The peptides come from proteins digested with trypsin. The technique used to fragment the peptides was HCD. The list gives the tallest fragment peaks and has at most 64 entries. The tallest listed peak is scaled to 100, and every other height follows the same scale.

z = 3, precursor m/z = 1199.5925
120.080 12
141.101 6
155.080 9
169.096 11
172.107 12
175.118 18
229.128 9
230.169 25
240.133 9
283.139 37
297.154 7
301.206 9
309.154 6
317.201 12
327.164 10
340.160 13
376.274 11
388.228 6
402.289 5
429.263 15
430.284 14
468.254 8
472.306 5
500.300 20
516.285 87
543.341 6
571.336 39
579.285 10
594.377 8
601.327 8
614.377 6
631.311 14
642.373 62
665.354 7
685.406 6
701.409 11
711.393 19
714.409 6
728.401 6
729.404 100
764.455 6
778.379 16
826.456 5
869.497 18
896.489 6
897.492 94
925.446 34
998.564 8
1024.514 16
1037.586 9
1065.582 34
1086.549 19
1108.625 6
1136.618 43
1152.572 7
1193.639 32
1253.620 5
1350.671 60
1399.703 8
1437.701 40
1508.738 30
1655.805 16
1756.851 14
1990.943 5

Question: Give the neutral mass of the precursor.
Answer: Mass (neutral) 3595.756 Da, computed as (m/z − 1.00728) × 3.

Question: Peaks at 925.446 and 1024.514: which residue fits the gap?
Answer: The residue mass of valine (V) is 99.068, which matches the gap of 99.068.

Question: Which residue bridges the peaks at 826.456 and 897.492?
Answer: That is a gap of 71.036, so it matches alanine (A) (residue mass 71.037).

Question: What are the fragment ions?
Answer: y1 +R = 175.118 | y3 +NV = 388.228 | y5 +GA = 516.285 | y6 +D = 631.311 | y7 +F = 778.379 | y8 +F = 925.446 | y9 +V = 1024.514 | y10 +Q = 1152.572 | y11 +T = 1253.620 | y12 +P = 1350.671 | y13 +S = 1437.701 | y14 +A = 1508.738 | y15 +F = 1655.805 | y16 +T = 1756.851 | y18 +SF = 1990.943 | b1 +[TMT6plex]-A = 301.206 | b2 +Q = 429.263 | b3 +A = 500.300 | b4 +A = 571.336 | b5 +A = 642.373 | b6 +S = 729.404 | b7 +P = 826.456 | b8 +A = 897.492 | b10 +PA = 1065.582 | b11 +A = 1136.618 | b12 +G = 1193.639 | b6-H2O = 711.393 | a3 = 472.306 | a4 = 543.341 | a5 = 614.377 | a6 = 701.409 | a8 = 869.497 | a10 = 1037.586 | a11 = 1108.625 | int. PA-CO = 141.101 | int. GP = 155.080 | int. PA = 169.096 | int. APA = 240.133 | int. PGQ = 283.139 | int. PAAG = 297.154 | int. PTQ-H2O = 309.154 | int. PTQ = 327.164 | int. GPGQ = 340.160 | Imm-F = 120.080 | whole tag = 230.169

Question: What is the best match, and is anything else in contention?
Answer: [TMT6plex]-AQAAASPAPAAGPGQMSFTFASPTQVFFDGANVR, confident, 99%

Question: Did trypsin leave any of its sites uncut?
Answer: No, none.

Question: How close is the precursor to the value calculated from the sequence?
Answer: The calculated m/z is 1199.5980, so the error is -4.6 ppm.

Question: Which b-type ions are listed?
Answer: b1, b2, b3, b4, b5, b6, b7, b8, b10, b11 and b12.

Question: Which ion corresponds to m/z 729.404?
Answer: The ion at m/z 729.404 is b6, corresponding to the first 6 residues (AQAAAS), charge 1+.